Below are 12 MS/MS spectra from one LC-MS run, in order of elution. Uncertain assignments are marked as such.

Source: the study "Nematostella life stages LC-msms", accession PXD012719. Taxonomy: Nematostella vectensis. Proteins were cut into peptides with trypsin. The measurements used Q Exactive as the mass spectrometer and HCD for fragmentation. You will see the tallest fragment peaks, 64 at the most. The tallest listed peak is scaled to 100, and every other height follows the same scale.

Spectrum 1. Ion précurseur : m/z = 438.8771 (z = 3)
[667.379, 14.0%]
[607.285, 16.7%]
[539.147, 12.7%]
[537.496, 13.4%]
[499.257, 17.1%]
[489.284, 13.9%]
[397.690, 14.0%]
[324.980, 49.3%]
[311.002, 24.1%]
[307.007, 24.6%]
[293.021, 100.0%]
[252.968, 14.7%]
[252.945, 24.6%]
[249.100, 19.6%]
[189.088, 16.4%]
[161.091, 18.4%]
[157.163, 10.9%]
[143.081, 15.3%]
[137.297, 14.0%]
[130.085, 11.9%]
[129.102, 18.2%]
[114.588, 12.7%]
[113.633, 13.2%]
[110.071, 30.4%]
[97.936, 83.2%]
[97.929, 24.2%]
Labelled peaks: y4 (489.284), y8++ (499.257), y10++ (607.285), b2 (189.088), a2 (161.091), Imm-H (110.071)
Peptide candidates:
* TSEHFSHNTVR | likely

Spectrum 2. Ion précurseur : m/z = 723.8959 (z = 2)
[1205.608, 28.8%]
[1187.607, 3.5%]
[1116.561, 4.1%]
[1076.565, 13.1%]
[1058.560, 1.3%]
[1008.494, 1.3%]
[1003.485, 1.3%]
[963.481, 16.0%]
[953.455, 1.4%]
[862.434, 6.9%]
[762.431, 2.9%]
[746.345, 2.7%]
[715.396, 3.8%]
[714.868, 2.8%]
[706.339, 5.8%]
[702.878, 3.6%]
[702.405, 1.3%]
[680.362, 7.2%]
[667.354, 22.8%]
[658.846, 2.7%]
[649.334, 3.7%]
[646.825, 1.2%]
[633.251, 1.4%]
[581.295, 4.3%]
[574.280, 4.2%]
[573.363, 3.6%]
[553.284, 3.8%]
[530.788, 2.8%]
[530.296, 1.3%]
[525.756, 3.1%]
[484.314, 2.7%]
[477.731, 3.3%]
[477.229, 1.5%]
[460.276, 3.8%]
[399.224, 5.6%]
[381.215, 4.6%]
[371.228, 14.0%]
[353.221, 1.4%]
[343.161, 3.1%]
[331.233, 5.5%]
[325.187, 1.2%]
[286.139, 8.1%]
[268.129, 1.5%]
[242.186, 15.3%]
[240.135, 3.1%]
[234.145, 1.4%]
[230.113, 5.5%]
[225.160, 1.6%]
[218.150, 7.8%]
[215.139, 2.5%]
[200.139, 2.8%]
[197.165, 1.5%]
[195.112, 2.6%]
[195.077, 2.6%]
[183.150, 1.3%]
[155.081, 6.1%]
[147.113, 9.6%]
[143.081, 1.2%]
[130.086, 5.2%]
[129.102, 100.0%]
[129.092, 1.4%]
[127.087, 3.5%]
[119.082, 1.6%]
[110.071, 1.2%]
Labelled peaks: y1 (147.113), y9 (963.481), y10 (1076.565), y11 (1205.608), b2 (242.186), b3 (371.228), b4 (484.314), b10 (1058.560), y1-H2O (129.102), y1-NH3 (130.086), y11-H2O (1187.607), b2-NH3 (225.160), b3-H2O (353.221)
Peptide candidates:
* KIEIQTNSGSIEK | likely

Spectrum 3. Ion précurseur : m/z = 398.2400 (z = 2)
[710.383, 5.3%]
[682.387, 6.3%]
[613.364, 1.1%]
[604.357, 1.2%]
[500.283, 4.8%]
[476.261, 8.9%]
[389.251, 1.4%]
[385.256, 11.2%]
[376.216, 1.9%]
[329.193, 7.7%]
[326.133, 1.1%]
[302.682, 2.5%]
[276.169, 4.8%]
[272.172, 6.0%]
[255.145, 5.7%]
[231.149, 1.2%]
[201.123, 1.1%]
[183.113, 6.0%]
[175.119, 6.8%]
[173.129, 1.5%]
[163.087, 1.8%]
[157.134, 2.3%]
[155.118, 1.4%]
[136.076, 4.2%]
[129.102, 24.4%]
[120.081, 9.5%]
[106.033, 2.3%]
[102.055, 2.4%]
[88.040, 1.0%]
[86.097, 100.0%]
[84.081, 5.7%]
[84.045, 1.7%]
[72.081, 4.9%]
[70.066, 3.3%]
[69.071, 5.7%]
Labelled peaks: none made
Peptide candidates: unidentified

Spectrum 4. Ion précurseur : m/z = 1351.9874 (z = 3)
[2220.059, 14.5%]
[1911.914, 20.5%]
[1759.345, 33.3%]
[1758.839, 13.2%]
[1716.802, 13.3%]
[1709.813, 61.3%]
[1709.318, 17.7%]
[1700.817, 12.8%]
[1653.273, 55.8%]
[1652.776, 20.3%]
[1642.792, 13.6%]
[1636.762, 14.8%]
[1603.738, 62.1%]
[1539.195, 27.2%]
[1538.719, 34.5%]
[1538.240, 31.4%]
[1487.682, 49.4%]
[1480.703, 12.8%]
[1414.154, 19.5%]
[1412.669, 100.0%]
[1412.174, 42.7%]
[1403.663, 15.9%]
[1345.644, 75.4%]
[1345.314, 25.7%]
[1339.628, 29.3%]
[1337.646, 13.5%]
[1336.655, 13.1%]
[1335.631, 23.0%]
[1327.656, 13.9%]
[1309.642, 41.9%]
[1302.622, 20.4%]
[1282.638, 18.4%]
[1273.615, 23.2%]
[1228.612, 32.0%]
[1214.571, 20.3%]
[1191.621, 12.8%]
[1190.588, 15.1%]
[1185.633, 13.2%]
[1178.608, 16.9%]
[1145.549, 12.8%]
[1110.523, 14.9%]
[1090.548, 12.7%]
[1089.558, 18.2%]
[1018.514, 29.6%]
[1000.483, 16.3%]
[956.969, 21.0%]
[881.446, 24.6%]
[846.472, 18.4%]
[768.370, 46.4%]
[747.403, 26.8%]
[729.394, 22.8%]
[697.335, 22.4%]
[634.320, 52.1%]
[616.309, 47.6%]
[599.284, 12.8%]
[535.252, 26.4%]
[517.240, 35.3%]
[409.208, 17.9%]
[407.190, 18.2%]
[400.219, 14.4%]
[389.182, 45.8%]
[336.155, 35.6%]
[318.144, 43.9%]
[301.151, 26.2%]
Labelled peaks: none made
Peptide candidates: unidentified

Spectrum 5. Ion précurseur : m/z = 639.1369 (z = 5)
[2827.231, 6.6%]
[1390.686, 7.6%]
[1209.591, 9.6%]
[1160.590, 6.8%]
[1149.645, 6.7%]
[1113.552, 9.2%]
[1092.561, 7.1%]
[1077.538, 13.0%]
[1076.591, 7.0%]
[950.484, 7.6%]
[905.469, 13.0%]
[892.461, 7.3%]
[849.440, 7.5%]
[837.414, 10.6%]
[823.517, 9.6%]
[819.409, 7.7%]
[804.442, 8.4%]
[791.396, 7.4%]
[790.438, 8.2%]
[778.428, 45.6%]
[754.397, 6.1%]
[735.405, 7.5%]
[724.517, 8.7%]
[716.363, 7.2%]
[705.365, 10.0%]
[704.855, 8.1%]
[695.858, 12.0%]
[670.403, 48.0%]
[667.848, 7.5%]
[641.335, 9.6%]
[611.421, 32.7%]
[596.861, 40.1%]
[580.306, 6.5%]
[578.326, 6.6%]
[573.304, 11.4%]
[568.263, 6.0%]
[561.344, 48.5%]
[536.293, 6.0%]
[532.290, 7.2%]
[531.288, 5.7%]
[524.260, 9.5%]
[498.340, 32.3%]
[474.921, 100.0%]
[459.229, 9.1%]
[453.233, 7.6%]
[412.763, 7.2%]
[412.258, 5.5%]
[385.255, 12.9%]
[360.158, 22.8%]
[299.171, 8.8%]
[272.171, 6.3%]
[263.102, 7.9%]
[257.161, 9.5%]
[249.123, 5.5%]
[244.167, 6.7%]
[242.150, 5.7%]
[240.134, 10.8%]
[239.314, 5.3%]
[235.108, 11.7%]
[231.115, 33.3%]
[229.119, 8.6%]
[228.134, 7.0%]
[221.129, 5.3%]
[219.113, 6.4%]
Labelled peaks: y7 (823.517), y7++ (412.258), y10++ (561.344), y11++ (596.861), y12++ (670.403), y14++ (778.428), b2 (231.115), b3 (360.158), b4 (459.229), b13++ (704.855), y2-H2O (257.161), y3-H2O (385.255), b13-H2O (1390.686), b13-H2O++ (695.858), internal GQI (299.171)
Peptide candidates:
* MVEVLAEEAHVVTPMSEFAGQIHAIVKQK | very likely

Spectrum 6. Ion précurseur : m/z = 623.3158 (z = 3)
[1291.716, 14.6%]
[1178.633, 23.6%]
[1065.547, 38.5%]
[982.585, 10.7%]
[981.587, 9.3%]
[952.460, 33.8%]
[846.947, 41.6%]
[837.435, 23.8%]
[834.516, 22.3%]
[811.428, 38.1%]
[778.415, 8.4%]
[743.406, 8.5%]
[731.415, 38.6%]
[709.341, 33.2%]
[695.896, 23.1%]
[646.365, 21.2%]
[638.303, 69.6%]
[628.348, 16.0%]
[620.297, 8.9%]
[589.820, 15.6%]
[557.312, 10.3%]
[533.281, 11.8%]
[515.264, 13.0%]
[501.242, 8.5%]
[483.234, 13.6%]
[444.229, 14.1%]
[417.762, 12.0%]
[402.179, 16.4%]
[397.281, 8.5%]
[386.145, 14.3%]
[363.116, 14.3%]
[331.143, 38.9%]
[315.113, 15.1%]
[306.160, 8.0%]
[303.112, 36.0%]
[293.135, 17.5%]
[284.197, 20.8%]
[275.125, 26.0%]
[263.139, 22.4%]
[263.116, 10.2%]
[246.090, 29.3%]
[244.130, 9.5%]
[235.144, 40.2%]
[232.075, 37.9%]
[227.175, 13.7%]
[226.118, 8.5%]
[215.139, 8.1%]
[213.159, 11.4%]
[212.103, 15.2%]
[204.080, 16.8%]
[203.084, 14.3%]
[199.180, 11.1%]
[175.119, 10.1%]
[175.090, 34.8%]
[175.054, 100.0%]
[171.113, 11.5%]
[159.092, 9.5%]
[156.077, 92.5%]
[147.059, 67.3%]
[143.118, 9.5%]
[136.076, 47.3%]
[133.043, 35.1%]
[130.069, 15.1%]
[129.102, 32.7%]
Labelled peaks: none made
Peptide candidates: not identified

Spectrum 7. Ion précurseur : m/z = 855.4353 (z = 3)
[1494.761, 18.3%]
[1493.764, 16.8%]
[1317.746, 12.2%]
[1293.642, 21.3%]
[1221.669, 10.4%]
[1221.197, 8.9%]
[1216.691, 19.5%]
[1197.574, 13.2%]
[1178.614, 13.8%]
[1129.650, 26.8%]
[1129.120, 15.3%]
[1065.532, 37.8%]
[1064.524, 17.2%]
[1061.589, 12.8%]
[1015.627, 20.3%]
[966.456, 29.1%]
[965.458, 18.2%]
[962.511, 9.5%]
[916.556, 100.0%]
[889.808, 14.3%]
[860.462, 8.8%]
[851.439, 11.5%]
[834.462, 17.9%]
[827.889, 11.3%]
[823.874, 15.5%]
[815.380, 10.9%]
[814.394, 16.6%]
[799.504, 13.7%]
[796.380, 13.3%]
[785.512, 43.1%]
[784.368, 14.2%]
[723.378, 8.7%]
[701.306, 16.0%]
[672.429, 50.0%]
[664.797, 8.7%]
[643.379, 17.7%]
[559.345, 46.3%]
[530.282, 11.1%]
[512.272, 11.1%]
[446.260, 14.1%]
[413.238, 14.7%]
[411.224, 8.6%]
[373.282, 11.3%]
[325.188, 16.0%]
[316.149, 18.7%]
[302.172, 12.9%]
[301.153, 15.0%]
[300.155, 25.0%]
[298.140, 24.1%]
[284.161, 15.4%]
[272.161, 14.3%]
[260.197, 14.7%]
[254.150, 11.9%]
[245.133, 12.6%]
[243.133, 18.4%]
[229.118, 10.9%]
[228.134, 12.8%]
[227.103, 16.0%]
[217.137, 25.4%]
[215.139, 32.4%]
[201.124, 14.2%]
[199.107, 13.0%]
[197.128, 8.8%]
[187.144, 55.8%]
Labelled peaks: none made
Peptide candidates: none found

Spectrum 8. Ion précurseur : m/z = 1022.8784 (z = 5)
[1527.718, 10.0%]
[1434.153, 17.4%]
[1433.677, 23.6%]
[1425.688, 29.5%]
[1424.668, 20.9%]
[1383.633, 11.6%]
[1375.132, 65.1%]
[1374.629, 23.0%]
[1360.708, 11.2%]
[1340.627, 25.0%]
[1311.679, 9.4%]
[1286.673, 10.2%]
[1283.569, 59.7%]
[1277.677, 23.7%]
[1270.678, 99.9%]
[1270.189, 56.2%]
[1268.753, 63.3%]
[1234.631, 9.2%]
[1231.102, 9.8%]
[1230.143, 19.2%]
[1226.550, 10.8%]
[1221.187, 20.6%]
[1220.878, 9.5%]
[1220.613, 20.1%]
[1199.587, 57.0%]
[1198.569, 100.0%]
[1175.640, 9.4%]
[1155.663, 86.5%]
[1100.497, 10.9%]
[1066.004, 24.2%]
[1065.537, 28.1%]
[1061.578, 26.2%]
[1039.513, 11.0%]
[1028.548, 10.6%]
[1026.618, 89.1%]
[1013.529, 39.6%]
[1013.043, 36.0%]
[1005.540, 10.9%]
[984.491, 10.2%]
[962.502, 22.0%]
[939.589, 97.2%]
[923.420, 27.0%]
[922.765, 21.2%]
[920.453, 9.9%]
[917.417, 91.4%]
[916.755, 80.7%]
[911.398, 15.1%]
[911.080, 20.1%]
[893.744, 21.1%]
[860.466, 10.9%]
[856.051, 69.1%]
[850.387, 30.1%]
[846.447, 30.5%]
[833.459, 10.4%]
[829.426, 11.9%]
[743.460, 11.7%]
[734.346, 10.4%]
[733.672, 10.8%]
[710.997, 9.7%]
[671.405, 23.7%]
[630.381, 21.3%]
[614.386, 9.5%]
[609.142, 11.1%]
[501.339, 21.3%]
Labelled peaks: none made
Peptide candidates: no reliable match

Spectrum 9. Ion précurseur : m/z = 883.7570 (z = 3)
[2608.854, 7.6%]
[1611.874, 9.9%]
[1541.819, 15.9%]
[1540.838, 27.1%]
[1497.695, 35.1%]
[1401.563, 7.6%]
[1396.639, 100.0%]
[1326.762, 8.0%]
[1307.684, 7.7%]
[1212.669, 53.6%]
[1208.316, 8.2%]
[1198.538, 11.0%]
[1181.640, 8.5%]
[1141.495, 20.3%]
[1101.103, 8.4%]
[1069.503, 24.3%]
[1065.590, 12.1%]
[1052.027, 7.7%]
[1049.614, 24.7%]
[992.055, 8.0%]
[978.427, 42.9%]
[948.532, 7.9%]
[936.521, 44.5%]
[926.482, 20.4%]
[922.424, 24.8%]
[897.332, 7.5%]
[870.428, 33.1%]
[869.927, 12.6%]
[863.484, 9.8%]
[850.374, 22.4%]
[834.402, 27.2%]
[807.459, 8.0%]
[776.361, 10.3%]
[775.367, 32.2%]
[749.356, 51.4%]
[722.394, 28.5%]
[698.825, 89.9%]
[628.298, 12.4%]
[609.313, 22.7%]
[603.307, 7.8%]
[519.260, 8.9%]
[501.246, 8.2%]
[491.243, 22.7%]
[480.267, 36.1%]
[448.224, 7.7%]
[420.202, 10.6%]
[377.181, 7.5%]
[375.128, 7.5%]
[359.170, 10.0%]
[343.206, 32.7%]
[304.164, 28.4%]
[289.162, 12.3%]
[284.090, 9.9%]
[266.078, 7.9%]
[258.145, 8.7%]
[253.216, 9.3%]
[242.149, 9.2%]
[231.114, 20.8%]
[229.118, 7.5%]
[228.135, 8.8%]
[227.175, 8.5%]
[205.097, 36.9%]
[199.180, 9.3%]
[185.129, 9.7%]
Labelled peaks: none made
Peptide candidates: no peptide assigned

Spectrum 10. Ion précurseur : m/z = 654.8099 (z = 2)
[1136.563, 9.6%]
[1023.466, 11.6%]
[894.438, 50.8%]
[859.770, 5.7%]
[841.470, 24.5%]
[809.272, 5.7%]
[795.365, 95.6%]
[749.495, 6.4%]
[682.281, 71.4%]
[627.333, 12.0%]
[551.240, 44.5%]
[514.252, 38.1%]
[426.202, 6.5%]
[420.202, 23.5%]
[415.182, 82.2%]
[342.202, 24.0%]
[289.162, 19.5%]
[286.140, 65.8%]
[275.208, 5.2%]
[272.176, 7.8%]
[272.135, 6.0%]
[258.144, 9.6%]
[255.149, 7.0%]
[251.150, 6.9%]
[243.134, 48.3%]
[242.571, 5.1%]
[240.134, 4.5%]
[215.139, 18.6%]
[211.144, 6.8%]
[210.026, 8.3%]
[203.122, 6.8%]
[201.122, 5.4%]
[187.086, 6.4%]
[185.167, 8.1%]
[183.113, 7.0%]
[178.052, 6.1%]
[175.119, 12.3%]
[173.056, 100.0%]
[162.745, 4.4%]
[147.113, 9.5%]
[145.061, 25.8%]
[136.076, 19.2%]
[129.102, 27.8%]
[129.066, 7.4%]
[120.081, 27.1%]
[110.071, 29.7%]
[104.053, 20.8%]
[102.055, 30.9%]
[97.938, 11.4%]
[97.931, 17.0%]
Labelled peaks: y1 (147.113), y8 (894.438), y9 (1023.466), y10 (1136.563), b2 (173.056), b3 (286.140), b4 (415.182), y1-H2O (129.102), a2 (145.061), a3 (258.144), Imm-E (102.055), Imm-M (104.053)
Peptide candidates:
* GDLEQAVSM[+15.9949]TNK | long shot

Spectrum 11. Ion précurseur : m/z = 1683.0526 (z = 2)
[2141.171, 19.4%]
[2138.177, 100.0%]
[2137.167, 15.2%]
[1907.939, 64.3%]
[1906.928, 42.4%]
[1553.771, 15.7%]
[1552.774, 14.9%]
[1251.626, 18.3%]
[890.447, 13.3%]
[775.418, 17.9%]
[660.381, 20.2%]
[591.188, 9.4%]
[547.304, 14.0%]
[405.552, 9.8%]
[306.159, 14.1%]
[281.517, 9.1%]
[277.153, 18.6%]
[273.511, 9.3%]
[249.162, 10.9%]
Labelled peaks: none made
Peptide candidates: none found

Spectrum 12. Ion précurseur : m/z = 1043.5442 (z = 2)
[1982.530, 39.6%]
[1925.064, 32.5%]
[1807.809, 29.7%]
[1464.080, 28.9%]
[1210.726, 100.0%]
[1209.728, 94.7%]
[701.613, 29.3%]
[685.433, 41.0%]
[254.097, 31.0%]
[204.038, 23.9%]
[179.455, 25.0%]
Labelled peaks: none made
Peptide candidates: none found